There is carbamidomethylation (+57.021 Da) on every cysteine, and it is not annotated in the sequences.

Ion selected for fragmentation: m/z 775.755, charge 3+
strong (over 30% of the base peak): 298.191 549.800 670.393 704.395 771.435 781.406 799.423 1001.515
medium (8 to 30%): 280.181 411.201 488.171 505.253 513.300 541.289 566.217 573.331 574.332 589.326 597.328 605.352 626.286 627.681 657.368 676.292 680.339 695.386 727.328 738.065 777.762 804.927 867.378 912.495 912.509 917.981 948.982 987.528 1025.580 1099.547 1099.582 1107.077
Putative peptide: LTTLPEKEITTPTETPNSKPK [90%]
Monoisotopic mass: 2324.2475 Da
Matched intensity: 45%
Cleavages seen: 9 of 20
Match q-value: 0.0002
Source protein: Calcium-binding and spermatid-specific protein 1 (Cabs1, Q8C633)
Location: 86-106
Order not fixed by the main ion series: T2-L4, P5-E8, T13-E14, N17-K21
What each peak is: 549.80 -> y10(2+); 670.39 -> y6; 771.44 -> y7; 1001.52 -> y9; 704.40 -> b13-18(2+); 597.33 -> internal PEKEI; 738.07 -> y20(3+); 948.98 -> y17(2+); 573.33 -> y5; 1025.58 -> b9; 541.29 -> y10-17(2+); 912.51 -> b8; 513.30 -> b9(2+); 605.35 -> b11-18(2+)

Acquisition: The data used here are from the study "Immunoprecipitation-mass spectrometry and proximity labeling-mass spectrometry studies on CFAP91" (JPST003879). Sample from Mus musculus. Conditions of this sample: method: nanoLC-MS/MS, timsTOF Pro. The peptides come from proteins digested with trypsin.